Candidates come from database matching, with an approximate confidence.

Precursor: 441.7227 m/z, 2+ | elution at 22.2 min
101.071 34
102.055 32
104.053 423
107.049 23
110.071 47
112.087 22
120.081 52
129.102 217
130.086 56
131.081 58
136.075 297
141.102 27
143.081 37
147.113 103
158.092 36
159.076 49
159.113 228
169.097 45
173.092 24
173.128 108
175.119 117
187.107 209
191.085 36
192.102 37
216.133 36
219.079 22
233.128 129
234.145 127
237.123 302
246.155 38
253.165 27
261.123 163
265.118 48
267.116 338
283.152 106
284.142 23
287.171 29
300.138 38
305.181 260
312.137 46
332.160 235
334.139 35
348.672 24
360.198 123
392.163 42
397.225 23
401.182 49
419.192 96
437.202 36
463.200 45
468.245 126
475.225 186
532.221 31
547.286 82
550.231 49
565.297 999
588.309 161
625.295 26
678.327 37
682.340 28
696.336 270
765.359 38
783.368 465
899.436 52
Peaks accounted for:
  104.053 immonium M
  129.102 y1-H2O+
  130.086 y1-NH3+
  131.081 internal AS-CO
  136.075 immonium Y
  147.113 y1+
  159.076 internal AS
  159.113 a2+
  169.097 b2-H2O+
  187.107 b2+
  191.085 internal SM-CO
  216.133 y2-H2O+
  219.079 internal SM
  233.128 internal PY-CO
  234.145 y2+
  261.123 internal PY
  283.152 y5++
  287.171 y3-H2O+
  300.138 b3-H2O+
  305.181 y3+
  332.160 internal PYA
  348.672 y6++
  392.163 internal MPY
  419.192 internal PYAS
  463.200 internal MPYA
  468.245 y4+
  547.286 y5-H2O+
  565.297 y5+
  678.327 y6-H2O+
  696.336 y6+
  765.359 y7-H2O+
  783.368 y7+
Candidate: VSMPYASK (0.99)
Modifications: none; Chemical formula: C39H63N9O12S; Cleavages seen: 7 of 7; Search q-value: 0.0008; Neutral mass: 881.431 Da; Order not shown by the fragments: none

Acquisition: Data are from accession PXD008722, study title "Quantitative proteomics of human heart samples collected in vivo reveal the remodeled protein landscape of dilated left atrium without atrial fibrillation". Sample organism: Homo sapiens. Digest: trypsin. The instrument was Q Exactive, and the fragmentation method was HCD.